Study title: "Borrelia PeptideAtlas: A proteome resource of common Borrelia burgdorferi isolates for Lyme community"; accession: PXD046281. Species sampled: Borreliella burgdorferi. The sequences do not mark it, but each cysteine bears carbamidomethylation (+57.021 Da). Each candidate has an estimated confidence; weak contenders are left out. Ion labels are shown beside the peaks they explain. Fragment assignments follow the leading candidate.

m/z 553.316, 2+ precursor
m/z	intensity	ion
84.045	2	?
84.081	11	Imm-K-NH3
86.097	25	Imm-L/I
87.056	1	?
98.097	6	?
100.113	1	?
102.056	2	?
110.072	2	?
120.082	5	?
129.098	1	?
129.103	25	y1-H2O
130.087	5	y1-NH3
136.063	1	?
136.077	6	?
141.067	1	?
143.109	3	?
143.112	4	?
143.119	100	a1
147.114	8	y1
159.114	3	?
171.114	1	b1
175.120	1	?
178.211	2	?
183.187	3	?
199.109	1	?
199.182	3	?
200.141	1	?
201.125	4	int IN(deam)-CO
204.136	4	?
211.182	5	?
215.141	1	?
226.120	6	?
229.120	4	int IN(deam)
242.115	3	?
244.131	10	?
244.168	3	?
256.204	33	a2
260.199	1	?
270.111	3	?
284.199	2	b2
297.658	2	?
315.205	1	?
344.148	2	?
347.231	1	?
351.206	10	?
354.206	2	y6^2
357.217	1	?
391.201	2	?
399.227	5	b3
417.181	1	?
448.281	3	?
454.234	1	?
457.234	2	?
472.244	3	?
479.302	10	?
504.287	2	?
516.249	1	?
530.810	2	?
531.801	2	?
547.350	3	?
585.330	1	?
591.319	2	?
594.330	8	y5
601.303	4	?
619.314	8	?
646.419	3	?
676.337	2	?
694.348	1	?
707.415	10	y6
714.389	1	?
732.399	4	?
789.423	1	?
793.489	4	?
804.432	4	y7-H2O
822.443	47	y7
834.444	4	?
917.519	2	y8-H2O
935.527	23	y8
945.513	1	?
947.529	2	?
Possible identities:
1. (ac)-KIN(deam)LMKSTK	0.98
Modifications: acetylation on the N-terminus and deamidation on N3 | Molecular formula: C48H88N12O15S | Calculated mass: 1104.6213 Da | Bond coverage: 5 of 8 | Order not fixed by the main ion series: M5-T8